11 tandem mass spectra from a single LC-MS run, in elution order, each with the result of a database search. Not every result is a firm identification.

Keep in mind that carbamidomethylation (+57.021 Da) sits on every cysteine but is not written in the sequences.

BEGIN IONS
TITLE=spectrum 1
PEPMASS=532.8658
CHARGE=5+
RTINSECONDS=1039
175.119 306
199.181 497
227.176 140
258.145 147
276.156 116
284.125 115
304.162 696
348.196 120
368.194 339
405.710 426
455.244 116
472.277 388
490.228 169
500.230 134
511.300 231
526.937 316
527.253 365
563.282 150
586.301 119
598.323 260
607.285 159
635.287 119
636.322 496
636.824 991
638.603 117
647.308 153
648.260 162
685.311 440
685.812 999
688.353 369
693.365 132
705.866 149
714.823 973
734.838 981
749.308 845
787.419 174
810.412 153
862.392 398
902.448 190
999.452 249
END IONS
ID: not identified

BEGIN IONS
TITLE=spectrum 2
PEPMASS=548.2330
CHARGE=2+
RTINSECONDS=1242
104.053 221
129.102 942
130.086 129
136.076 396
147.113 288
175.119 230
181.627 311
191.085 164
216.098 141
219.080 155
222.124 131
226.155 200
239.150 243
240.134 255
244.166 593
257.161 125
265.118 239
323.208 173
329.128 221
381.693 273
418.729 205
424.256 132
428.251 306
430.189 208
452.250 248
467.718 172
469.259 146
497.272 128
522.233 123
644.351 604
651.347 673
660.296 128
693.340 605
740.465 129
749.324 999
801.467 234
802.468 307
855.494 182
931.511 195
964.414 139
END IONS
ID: MNTQECGQK
Match probability: 0.70
Peak assignments: 147.113 y_1, 749.324 y_6, 964.414 y_8, 129.102 y_1-H2O, 130.086 y_1-NH3, 257.161 y_2-H2O, 329.128 b_3-H2O, 104.053 imm(M)

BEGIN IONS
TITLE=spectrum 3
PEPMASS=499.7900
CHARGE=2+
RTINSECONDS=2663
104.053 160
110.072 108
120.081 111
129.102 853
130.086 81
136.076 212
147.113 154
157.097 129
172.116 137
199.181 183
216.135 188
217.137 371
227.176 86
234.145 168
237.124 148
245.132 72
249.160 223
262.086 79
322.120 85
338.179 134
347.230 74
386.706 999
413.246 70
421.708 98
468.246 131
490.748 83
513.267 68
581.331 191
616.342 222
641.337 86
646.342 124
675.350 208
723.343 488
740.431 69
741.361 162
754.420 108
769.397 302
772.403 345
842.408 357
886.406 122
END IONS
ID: ILPPASLCK
Match probability: 0.55
Peak assignments: 147.113 y_1, 675.350 y_6, 338.179 y_6(2+), 772.403 y_7, 386.706 y_7(2+), 227.176 b_2, 129.102 y_1-H2O, 130.086 y_1-NH3, 199.181 a_2

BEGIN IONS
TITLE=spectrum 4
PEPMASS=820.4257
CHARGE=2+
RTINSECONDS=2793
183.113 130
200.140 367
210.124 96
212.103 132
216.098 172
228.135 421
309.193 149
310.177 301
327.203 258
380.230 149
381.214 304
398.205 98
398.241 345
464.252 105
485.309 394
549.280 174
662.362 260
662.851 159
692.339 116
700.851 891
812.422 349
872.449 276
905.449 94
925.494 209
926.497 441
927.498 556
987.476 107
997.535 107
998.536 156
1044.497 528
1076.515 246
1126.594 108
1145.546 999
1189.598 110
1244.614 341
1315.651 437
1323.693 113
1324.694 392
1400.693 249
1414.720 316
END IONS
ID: no reliable match

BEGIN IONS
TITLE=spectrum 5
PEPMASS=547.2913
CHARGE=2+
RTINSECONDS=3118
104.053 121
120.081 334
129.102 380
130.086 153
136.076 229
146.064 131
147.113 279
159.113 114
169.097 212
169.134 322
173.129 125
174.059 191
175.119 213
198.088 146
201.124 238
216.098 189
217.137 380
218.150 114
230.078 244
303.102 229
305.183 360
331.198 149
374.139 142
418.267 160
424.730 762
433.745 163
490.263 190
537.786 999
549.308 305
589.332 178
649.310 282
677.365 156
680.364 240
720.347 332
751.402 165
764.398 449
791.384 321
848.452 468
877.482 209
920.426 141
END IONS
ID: no confident match
A peptide near this m/z would explain some peaks: QSLSQMLSAK, 2+, precursor 546.79. Ions: 147.113 y_1, 216.098 b_2, 218.150 y_2, 305.183 y_3, 418.267 y_4, 549.308 y_5, 677.365 y_6, 764.398 y_7, 877.482 y_8

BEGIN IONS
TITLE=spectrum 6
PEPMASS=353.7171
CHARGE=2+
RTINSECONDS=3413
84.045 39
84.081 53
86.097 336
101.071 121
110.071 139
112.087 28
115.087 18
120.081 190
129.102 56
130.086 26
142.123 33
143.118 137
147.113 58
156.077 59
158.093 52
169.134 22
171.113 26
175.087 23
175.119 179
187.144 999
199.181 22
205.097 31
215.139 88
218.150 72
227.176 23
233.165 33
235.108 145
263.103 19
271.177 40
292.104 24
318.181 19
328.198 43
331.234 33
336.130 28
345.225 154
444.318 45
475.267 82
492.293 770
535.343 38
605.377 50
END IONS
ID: no confident match

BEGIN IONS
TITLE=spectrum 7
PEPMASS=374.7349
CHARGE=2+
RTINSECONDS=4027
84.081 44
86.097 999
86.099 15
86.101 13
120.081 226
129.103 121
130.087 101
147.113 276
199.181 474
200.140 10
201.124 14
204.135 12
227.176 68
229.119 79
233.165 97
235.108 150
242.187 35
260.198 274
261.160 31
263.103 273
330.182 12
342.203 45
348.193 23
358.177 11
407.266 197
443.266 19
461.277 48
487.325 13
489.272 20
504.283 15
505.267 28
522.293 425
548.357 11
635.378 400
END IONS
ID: unassigned

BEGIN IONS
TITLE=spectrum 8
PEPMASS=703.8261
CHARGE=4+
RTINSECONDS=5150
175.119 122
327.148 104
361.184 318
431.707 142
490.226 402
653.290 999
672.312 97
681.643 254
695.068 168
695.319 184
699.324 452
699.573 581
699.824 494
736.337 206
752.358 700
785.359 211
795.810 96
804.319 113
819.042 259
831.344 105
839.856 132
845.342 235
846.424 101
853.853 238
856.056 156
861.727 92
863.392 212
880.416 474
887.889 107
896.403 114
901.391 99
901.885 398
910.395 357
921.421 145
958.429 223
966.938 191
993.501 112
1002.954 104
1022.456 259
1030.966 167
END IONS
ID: none found

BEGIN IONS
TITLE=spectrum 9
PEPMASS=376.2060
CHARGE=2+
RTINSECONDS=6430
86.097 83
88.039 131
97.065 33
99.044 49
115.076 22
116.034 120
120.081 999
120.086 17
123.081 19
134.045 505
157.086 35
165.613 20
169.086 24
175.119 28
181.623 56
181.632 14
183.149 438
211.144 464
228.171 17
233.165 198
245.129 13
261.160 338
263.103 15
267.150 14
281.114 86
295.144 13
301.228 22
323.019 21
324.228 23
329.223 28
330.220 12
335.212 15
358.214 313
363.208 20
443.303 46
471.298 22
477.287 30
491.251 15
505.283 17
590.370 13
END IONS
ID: unassigned

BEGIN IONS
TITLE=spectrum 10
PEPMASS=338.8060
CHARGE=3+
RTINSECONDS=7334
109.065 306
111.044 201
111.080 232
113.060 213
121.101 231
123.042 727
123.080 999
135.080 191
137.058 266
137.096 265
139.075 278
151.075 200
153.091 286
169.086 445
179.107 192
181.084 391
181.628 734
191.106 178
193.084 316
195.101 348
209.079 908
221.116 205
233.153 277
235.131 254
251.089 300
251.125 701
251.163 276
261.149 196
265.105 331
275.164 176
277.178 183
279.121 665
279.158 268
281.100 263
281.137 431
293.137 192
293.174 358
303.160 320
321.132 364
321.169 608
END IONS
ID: none found

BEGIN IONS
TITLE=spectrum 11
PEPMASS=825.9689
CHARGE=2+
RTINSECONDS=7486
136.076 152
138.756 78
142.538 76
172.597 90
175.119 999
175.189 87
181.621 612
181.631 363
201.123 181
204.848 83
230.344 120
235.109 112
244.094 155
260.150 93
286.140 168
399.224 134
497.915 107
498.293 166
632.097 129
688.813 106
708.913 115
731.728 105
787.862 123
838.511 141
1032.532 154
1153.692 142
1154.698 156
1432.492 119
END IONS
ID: no confident match

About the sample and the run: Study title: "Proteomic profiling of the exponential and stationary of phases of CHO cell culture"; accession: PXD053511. The sample was obtained from Cricetulus griseus. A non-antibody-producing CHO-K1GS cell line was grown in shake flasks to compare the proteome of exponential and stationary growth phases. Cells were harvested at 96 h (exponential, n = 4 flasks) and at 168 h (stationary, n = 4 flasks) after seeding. Experimental condition: strain: CHO-K1GS (non-antibody producing); material: cell pellet; medium: CD FortiCHO with 4 mM L-glutamine; treatment: cycloheximide before harvest; dose: 100 µg/ml for 5 min; time: 96 h (exponential phase). The proteins underwent trypsin digestion. Spectra were recorded on Orbitrap Eclipse using HCD fragmentation.